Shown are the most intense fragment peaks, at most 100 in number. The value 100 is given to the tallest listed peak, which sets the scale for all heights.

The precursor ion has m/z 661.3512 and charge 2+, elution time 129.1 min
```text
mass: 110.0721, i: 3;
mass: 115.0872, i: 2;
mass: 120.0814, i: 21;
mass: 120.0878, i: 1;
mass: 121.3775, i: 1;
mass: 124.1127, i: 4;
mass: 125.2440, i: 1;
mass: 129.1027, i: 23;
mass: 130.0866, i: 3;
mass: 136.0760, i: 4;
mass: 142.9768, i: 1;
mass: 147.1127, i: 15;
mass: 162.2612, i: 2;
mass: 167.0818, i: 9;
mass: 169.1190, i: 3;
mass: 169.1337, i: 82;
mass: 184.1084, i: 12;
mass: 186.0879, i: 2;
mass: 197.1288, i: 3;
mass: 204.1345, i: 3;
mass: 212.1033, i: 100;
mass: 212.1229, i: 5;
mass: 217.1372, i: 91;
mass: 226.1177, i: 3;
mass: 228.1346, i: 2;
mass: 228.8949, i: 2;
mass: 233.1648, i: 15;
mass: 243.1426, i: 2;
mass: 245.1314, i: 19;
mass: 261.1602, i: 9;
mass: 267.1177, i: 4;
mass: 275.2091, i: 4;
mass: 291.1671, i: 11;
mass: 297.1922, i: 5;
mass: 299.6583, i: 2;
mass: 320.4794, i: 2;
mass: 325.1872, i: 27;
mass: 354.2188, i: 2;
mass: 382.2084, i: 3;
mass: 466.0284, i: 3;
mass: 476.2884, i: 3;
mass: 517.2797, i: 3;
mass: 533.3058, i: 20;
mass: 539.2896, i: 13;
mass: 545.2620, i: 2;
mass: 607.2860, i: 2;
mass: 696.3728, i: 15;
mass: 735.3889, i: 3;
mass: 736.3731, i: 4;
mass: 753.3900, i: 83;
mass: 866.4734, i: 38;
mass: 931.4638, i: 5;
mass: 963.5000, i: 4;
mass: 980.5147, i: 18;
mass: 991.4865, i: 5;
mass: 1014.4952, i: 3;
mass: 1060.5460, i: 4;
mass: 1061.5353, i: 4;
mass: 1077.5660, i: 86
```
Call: LMPNIGYGSNKK
Probability correct: 99%
Alternative assignments: nothing close
PTMs: none; Calculated monoisotopic mass: 1320.6860 Da; Error: +1.4 ppm; Intensity explained: 72%; Bond coverage: 9 of 11; From protein: Large ribosomal subunit protein eL32 (RPL32, P62910); Residues: 54-65; Species: Homo sapiens; Neutral mass: 1320.688 Da; Residues the ladder does not order: L1-M2, S9-N10
Identified fragments:
129.1027: y1-H2O
130.0866: y1-NH3
136.0760: imm. Y
147.1127: y1
184.1084: internal PN-CO
212.1033: internal PN
217.1372: a2
228.1346: internal NI
245.1314: b2
275.2091: y2
325.1872: internal PNI
382.2084: internal PNIG
476.2884: y4
533.3058: y5
539.2896: y10++
696.3728: y6
735.3889: y7-H2O
736.3731: y7-NH3
753.3900: y7
866.4734: y8
963.5000: y9-NH3
980.5147: y9
1060.5460: y10-NH3
1077.5660: y10

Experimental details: The sample was prepared from Homo sapiens. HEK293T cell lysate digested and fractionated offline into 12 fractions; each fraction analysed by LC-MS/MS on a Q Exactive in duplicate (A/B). Conditions of this sample: strain: HEK293T; material: cells; method: Q Exactive, data-dependent MS/MS. Tandem mass spectra were obtained by HCD.